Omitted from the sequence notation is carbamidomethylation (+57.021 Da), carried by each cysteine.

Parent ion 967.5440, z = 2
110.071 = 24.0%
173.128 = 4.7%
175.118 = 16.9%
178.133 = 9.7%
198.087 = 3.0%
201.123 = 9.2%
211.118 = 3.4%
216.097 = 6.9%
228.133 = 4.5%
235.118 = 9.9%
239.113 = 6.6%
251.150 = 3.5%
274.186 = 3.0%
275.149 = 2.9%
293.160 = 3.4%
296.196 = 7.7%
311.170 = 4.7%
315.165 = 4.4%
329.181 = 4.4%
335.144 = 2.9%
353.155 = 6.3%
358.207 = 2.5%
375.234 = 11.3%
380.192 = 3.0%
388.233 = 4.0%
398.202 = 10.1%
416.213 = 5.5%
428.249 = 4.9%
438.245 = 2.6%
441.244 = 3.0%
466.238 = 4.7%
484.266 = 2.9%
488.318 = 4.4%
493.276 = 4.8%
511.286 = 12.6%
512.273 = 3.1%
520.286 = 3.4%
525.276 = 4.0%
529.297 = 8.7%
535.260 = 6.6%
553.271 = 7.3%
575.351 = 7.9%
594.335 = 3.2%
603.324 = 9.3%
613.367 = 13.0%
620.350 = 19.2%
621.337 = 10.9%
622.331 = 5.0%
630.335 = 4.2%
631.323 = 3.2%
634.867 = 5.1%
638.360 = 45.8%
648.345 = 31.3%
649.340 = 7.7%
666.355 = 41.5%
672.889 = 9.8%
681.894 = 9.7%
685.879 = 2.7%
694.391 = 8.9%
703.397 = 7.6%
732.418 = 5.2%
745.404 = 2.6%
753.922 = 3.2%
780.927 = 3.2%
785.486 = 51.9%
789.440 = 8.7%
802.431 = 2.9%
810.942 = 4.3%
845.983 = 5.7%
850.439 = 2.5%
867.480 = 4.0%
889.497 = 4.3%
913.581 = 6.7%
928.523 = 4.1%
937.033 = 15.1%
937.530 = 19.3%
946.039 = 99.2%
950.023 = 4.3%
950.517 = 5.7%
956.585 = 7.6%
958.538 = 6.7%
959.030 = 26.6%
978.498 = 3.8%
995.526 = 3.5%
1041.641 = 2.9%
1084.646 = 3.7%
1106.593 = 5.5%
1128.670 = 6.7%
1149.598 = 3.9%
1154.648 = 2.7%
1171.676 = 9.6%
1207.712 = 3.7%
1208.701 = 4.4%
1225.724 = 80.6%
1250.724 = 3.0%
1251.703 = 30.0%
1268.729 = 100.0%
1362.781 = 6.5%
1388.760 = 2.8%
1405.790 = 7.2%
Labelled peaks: y1 +R = 175.118; y2 +V = 274.186; y3 +T = 375.234; y4 +I = 488.318; y5 +S = 575.351; y7 +PL = 785.486; y8 +K[Carbamyl] = 956.585; y9 +Q = 1084.646; y10 +S = 1171.676; y11 +P = 1268.729; y11 2+ = 634.867; y12 +H = 1405.790; y12 2+ = 703.397; y13 2+ +T = 753.922; y14 2+ +N = 810.942; y15 2+ +I = 867.480; b2 +LS = 201.123; b4 +IN = 428.249; b5 +T = 529.297; b6 +H = 666.355; b8 +PS = 850.439; b9 +Q = 978.498; b10 +K[Carbamyl] = 1149.598; y3-NH3 = 358.207; y10-NH3 = 1154.648; y11-H2O = 1250.724; y11-NH3 = 1251.703; y12-NH3 = 1388.760; y12-H2O 2+ = 694.391; y14-NH3 2+ = 802.431; b3-H2O = 296.196; b5-H2O = 511.286; b5-NH3 = 512.273; b6-H2O = 648.345; b7-H2O = 745.404; a2 = 173.128; a6 = 638.360; precursor-H2O 2+ = 958.538; precursor-NH3 2+ = 959.030; NT-H2O internal = 198.087; TH-CO internal = 211.118; NT internal = 216.097; IN internal = 228.133; HP internal = 235.118; TH internal = 239.113; INT-H2O internal = 311.170; SIN internal = 315.165; INT internal = 329.181; NTH-H2O internal = 335.144; NTH internal = 353.155; SINT internal = 416.213; INTH internal = 466.238; Imm-H = 110.071
Best hit: LSINTHPSQK[Carbamyl]PLSITVR [90%]
PTMs: carbamylation on K10; Precursor mass error: -0.5 ppm; Matched intensity: 57%; Backbone bonds with an ion: 14 of 16; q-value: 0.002; Protein match: Complement C3 (C3, P01024); Location: 409-425; Measured neutral mass: 1933.073 Da; Residues the ladder does not order: L1-S2, P11-L12

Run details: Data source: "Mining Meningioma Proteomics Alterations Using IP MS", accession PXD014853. This one is from Homo sapiens. Sample details: material: brain tumor tissue lysate; treatment: immunoprecipitation with anti-ANXA2 antibody; extract: ANXA2 immunoprecipitate, SDS-PAGE separated. The protease here was trypsin. The instrument was Q Exactive, and the fragmentation method was HCD.